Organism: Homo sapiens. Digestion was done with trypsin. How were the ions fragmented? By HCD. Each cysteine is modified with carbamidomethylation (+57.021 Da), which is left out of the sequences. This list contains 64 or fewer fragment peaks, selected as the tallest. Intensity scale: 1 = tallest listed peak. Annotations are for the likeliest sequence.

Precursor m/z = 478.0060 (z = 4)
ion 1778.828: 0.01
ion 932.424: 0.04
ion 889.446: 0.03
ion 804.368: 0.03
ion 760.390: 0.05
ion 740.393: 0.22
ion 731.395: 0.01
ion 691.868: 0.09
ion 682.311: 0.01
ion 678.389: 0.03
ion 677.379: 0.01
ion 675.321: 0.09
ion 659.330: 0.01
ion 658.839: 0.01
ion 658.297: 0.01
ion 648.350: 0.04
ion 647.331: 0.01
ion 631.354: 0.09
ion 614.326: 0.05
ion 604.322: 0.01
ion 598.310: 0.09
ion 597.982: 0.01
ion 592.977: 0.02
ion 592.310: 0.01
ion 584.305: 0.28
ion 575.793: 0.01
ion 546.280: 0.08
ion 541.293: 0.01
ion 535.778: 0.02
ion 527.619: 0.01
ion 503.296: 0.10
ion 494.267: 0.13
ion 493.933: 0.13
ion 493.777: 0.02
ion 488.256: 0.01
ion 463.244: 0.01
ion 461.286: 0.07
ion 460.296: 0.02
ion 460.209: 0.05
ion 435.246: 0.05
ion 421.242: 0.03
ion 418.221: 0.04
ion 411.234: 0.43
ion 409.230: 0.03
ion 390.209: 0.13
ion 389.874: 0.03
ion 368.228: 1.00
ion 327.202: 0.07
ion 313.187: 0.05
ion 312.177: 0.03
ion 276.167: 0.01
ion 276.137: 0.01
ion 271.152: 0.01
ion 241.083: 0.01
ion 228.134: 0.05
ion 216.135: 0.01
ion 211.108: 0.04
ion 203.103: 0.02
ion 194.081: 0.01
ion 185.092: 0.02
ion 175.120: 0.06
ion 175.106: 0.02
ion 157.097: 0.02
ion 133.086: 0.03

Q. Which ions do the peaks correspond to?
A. 175.120 is y1, 211.108 is b2-NH3, 228.134 is b2, 312.177 is y2, 313.187 is internal PSK, 389.874 is y10^3+, 409.230 is y3, 411.234 is b8-H2O^2+, 421.242 is y6^2+, 463.244 is b13^3+, 493.933 is y13^3+, 494.267 is y13^3+ 13C, 527.619 is y14^3+, 535.778 is y9^2+, 575.793 is y10-NH3^2+, 584.305 is y10^2+, 648.350 is y11^2+, 691.868 is y12^2+, 731.395 is y13-H2O^2+, 740.393 is y13^2+

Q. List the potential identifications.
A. VQTTPSKPGGDRYIPHR (near certain)